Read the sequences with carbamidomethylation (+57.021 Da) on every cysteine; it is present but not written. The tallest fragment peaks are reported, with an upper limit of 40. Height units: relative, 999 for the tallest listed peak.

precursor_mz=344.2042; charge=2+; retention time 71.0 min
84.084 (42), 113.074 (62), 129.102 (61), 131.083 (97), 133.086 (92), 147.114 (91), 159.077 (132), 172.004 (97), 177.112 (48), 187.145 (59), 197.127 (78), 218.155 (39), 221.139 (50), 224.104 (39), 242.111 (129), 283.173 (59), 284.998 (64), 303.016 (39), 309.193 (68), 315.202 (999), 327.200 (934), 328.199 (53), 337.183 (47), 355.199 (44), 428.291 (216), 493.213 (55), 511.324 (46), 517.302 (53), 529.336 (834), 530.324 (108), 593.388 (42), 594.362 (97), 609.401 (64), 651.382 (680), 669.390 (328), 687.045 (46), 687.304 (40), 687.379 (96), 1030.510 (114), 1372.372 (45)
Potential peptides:
#1 GTTIPAK [95%]
Molecular formula: C30H54N8O10
Theoretical neutral mass: 686.3963 Da
Matched intensity: 42%
Bonds covered: 4 of 6
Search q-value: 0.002
From protein: Chaperone protein DnaK (dnaK, P55994)
Species: Helicobacter pylori
Observed mass: 686.394 Da
Order not shown by the fragments: G1-T2, P5-A6
Peaks accounted for:
84.084 42 unassigned
113.074 62 unassigned
129.102 61 y1-H2O
131.083 97 a2
133.086 92 unassigned
147.114 91 y1
159.077 132 b2
172.004 97 unassigned
177.112 48 unassigned
187.145 59 unassigned
197.127 78 unassigned
218.155 39 unassigned
221.139 50 unassigned
224.104 39 unassigned
242.111 129 b3-H2O
283.173 59 unassigned
284.998 64 unassigned
303.016 39 unassigned
309.193 68 unassigned
315.202 999 y3
327.200 934 unassigned
328.199 53 unassigned
337.183 47 unassigned
355.199 44 b4-H2O
428.291 216 y4
493.213 55 unassigned
511.324 46 y5-H2O
517.302 53 unassigned
529.336 834 y5
530.324 108 unassigned
593.388 42 unassigned
594.362 97 unassigned
609.401 64 unassigned
651.382 680 unassigned
669.390 328 unassigned
687.045 46 unassigned
687.304 40 unassigned
687.379 96 unassigned
1030.510 114 unassigned
1372.372 45 unassigned

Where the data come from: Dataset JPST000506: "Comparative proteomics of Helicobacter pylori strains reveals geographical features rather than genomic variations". The sample: organism: Helicobacter pylori. Digestion protease: trypsin.